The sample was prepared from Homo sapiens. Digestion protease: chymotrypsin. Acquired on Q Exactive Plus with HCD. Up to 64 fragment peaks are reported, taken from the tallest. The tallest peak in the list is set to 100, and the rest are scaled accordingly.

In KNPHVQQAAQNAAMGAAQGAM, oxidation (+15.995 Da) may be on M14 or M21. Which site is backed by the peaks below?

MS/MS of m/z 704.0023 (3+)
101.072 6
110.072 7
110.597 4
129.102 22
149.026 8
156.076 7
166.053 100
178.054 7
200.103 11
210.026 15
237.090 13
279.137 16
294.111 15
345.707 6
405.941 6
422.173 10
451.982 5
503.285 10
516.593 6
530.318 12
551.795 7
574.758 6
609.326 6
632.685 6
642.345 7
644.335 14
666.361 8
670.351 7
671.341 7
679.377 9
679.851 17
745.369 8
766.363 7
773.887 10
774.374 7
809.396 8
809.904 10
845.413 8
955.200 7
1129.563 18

The modification is located at M21, i.e. KNPHVQQAAQNAAMGAAQGAM(ox). Localization to M21 is in line with y1 at 166.053, y2 at 237.090 and y3 at 294.111; localization to M14 is not.

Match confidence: 99%
Peak assignments:
  166.053 y1
  679.851 b13^2
  294.111 y3
  644.335 b12^2
  237.090 y2
  200.103 int(QA)
  422.173 y4
  773.887 b15^2
  809.904 b16^2+i
  809.396 b16^2
  745.369 b14^2
  551.795 b10^2
  671.341 b13-17^2
  110.072 imm. H
  101.072 imm. Q